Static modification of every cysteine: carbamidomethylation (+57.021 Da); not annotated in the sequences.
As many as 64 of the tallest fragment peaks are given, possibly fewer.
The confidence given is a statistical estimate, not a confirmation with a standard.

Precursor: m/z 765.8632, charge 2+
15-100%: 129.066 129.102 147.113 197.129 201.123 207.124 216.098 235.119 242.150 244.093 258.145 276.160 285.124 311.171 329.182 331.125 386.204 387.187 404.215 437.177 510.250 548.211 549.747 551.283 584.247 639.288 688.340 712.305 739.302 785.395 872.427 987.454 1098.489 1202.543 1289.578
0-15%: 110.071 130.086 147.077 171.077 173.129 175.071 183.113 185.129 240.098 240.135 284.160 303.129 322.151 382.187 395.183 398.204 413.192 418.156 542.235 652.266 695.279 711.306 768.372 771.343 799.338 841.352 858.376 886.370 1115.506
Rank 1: GALSSQDSPHFQEK
Confidence: near certain
Modifications: none
Chemical formula: C65H99N19O24
Calculated mass: 1529.7110 Da
Precursor mass error: +0.5 ppm
Bonds covered: 11 of 13
Residues the ladder does not order: G1-A2, Q12-E13
Peak labels:
785.395: y6
551.283: y4
242.150: b3
688.340: y5
872.427: y7
235.119: PH internal
987.454: y8
201.123: LS internal
387.187: y3-NH3
258.145: y2-H2O
1289.578: y11
386.204: y3-H2O
1202.543: y10
216.098: SQ internal
129.066: b2
329.182: b4
404.215: y3
147.113: y1
129.102: y1-H2O
1098.489: y9-NH3
639.288: PHFQE internal
331.125: SQD internal
437.177: DSPH internal
510.250: PHFQ internal
549.747: y9-NH3^2
311.171: b4-H2O
207.124: PH-CO internal
244.093: QD internal
130.086: y1-NH3
418.156: SSQD internal
173.129: LS-CO internal
382.187: PHF internal
413.192: HFQ internal
542.235: HFQE internal
1115.506: y9
303.129: SSQ internal
147.077: SS-CO internal
183.113: LS-H2O internal
110.071: H immonium
185.129: AL internal
322.151: SPH internal
768.372: y6-NH3
175.071: SS internal
398.204: b5-H2O

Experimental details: Sample details: run type: standard. Fragmentation was done with HCD. Origin: chemical peptide synthesis.